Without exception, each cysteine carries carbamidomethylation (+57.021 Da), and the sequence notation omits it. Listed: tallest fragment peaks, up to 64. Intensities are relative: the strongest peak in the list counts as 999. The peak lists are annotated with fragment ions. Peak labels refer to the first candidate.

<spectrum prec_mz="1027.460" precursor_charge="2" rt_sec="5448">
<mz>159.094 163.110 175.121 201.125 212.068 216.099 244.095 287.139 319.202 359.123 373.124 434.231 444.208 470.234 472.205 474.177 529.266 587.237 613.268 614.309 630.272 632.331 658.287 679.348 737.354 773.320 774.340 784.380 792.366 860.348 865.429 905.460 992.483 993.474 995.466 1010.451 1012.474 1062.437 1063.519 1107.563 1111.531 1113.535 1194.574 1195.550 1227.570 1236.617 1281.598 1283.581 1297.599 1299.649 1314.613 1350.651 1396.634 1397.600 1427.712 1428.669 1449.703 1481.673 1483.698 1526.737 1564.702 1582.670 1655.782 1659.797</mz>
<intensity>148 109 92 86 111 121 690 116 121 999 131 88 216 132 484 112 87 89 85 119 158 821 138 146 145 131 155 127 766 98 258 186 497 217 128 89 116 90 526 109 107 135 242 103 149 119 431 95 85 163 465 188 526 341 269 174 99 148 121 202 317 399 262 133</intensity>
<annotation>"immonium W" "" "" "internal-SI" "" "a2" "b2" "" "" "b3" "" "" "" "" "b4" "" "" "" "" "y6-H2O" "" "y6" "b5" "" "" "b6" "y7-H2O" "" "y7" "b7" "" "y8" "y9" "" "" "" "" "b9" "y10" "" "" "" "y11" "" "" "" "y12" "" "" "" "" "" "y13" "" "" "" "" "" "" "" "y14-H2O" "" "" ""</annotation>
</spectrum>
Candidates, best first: {"NEDLWDSMASICP(ox)TDGVK": "secure"}
Mods: oxidation on P13; Molecular formula: C85H132N22O33S2; Share of listed intensity explained: 53%; From protein: Endoplasmic reticulum aminopeptidase 1 (ERAP1, Q9NZ08); Position in protein: 475-492; Measured neutral mass: 2052.905 Da; Residues whose order the peaks leave open: N1-E2, P13-K18
Likely interfering peptide: ATNIEVLSNTFQFTNEAR (2+), giving y1 175.121, b3 287.139, b5 529.266, y7 865.429, y11 1314.613, y12 1427.712

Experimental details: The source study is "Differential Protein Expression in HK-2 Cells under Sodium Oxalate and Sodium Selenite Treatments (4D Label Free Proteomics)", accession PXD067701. In terms of species, the sample is from Homo sapiens. Recorded for this sample: strain: HK-2; material: cells. For digestion, trypsin was used. Mass spectrometer Q Exactive, fragmentation HCD.